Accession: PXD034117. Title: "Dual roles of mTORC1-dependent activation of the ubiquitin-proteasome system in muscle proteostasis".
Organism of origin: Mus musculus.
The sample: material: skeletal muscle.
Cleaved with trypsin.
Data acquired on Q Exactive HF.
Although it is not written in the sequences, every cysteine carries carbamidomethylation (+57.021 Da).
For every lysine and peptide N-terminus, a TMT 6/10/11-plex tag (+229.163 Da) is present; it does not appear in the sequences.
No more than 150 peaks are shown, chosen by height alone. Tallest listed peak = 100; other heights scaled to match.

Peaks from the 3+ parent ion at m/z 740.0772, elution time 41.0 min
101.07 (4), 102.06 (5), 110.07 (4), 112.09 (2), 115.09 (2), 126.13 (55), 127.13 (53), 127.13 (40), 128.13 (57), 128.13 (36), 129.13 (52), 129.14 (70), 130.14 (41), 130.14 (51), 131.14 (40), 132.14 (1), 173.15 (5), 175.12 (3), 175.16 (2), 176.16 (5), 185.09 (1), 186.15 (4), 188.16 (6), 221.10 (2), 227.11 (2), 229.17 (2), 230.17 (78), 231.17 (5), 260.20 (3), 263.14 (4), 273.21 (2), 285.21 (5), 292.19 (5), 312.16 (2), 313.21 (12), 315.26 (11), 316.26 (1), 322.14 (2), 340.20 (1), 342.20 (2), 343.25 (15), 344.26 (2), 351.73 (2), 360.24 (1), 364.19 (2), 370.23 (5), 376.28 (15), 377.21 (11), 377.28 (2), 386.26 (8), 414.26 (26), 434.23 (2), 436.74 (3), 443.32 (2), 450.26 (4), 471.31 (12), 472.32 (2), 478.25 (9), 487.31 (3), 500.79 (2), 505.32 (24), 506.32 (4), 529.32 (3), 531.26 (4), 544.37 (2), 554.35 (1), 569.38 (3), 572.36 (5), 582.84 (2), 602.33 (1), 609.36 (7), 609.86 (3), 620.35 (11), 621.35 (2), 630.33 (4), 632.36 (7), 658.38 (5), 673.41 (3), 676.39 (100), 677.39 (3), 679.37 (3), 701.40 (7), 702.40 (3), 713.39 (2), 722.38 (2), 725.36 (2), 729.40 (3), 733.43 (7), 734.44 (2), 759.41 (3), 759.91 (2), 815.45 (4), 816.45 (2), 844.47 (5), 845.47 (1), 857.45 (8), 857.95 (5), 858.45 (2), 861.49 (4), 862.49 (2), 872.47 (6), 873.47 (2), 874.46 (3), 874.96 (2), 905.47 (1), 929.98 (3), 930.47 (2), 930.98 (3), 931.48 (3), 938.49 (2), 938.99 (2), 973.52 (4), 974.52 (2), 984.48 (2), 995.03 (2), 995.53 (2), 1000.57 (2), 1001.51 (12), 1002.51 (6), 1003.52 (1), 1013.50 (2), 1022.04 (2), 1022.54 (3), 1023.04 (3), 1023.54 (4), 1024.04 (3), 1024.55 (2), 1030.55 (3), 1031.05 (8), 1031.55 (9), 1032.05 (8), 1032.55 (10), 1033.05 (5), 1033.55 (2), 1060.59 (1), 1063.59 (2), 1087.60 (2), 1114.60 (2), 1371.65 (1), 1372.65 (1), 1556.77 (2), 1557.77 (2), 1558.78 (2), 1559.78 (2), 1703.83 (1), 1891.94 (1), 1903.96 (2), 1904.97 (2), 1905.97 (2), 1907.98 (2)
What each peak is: imm. Q at 101.07; imm. E at 102.06; imm. R-NH3 at 112.09; reporter ion at 126.13; reporter ion at 127.13; reporter ion at 127.13; reporter ion at 128.13; reporter ion at 128.13; reporter ion at 129.13; reporter ion at 129.14; reporter ion at 130.14; reporter ion at 130.14; reporter ion at 131.14; reporter ion iso1 at 132.14; tag ion at 230.17; tag ion iso1 at 231.17; a1 at 315.26; a1 iso1 at 316.26; b1 at 343.25; b1 iso1 at 344.26; y1 at 376.28; y1 iso1 at 377.28; a2 at 443.32; b2 at 471.31; b2 iso1 at 472.32; y2-H2O at 487.31; y6-NH3++ at 500.79; y2 at 505.32; y2 iso1 at 506.32; a3 at 544.37; b3-H2O at 554.35; b3 at 572.36; y3-H2O at 602.33; y8++ at 609.36; y8++ iso1 at 609.86; y3 at 620.35; y3 iso1 at 621.35; a4 at 673.41; b10++ at 679.37; b4 at 701.40; b4 iso1 at 702.40; y4 at 733.43; y4 iso1 at 734.44; y11++ at 759.41; y11++ iso1 at 759.91; b5 at 815.45; b5 iso1 at 816.45; y5-NH3 at 844.47; y5-NH3 iso1 at 845.47; b13++ at 857.45; b13++ iso1 at 857.95; b13++ iso2 at 858.45; y5 at 861.49; y5 iso1 at 862.49; b6 at 872.47; b6 iso1 at 873.47; y13++ at 874.46; y13++ iso1 at 874.96; y14-NH3++ at 929.98; y14-NH3++ iso1 at 930.47; y14-NH3++ iso2 at 930.98; y14-NH3++ iso3 at 931.48; y14++ at 938.49; y14++ iso1 at 938.99; a7 at 973.52; a7 iso1 at 974.52; b7-NH3 at 984.48; y6-NH3 at 1000.57; b7 at 1001.51; b7 iso1 at 1002.51; b7 iso2 at 1003.52; y7-NH3 at 1087.60; b8 at 1114.60
Top candidate: LQTENGELSRQLDEK [0.99]
PTMs: only the fixed ones; Elemental formula: C88[13C]8H162N24[15N]2O33; Intensity explained: 69%; Backbone bonds with an ion: 13 of 14; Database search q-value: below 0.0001; Taxon: Mus musculus; Residues whose order the peaks leave open: S9-R10